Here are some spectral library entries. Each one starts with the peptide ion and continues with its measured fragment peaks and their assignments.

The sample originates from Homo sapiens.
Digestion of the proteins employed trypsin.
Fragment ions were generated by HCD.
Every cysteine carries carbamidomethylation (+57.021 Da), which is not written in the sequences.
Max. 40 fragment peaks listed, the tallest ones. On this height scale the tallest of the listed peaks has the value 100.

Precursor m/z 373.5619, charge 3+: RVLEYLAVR
mz 357.068 intensity 100.0
mz 345.225 intensity 89.7 ion y3
mz 136.076 intensity 84.8 ion imm. Y
mz 287.008 intensity 73.0
mz 498.304 intensity 66.5 ion b4
mz 175.119 intensity 39.3 ion y1
mz 661.367 intensity 35.6 ion b5
mz 458.309 intensity 35.2 ion y4
mz 369.261 intensity 19.8 ion b3
mz 285.010 intensity 19.2
mz 633.372 intensity 18.0 ion a5
mz 274.188 intensity 17.9 ion y2
mz 355.070 intensity 14.1
mz 470.309 intensity 13.1 ion a4
mz 401.215 intensity 12.1
mz 143.118 intensity 11.2 ion internal AV-CO
mz 129.103 intensity 10.8
mz 621.372 intensity 10.1 ion y5
mz 256.177 intensity 9.9 ion b2
mz 341.266 intensity 8.5 ion a3
mz 120.081 intensity 8.4 ion b2-NH3²⁺
mz 171.113 intensity 7.3 ion internal AV
mz 158.093 intensity 7.1 ion y1-NH3
mz 187.144 intensity 6.9
mz 270.976 intensity 6.9
mz 147.113 intensity 6.0
mz 257.160 intensity 5.7 ion y2-NH3
mz 305.018 intensity 5.6
mz 328.198 intensity 5.5 ion y3-NH3
mz 310.188 intensity 5.2
mz 199.181 intensity 5.2
mz 228.182 intensity 5.2 ion a2
mz 119.050 intensity 4.9
mz 531.318 intensity 4.4
mz 215.139 intensity 4.1
mz 301.060 intensity 4.1
mz 249.160 intensity 3.9
mz 211.156 intensity 3.5
mz 130.087 intensity 3.3
mz 112.088 intensity 3.2 ion imm. R-NH3
Reliability: very strong, 99%

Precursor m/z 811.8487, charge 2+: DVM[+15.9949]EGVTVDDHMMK
mz 561.300 intensity 100.0
mz 976.422 intensity 86.3 ion y8
mz 560.301 intensity 49.1
mz 1132.515 intensity 48.1 ion y10
mz 157.134 intensity 30.3
mz 362.138 intensity 27.6 ion b3
mz 1261.547 intensity 26.1 ion y11
mz 548.206 intensity 26.1 ion b5
mz 776.310 intensity 25.5 ion y6
mz 875.378 intensity 24.3 ion y7
mz 277.086 intensity 14.8 ion internal M[+15.9949]E
mz 1220.520 intensity 13.0
mz 546.256 intensity 13.0 ion y4
mz 849.727 intensity 12.8
mz 1192.548 intensity 12.6
mz 187.108 intensity 12.4 ion a2
mz 909.440 intensity 12.2
mz 802.962 intensity 11.7
mz 1433.643 intensity 11.4
mz 916.940 intensity 11.4
mz 1075.484 intensity 11.0 ion y9
mz 215.103 intensity 10.7 ion b2
mz 844.413 intensity 10.4
mz 246.157 intensity 9.9
mz 730.373 intensity 9.7
mz 931.495 intensity 9.4
mz 334.108 intensity 9.3 ion internal M[+15.9949]EG
mz 910.465 intensity 8.8
mz 787.161 intensity 8.8
mz 696.331 intensity 8.3
mz 1514.095 intensity 8.2
mz 528.238 intensity 8.2
mz 816.388 intensity 7.9
mz 704.790 intensity 7.5 ion y12²⁺
mz 661.285 intensity 7.3 ion y5
mz 175.119 intensity 6.9
mz 220.522 intensity 6.8
mz 136.076 intensity 6.2
mz 129.103 intensity 6.1 ion y1-H2O
mz 242.691 intensity 5.6
Reliability: very strong, 99%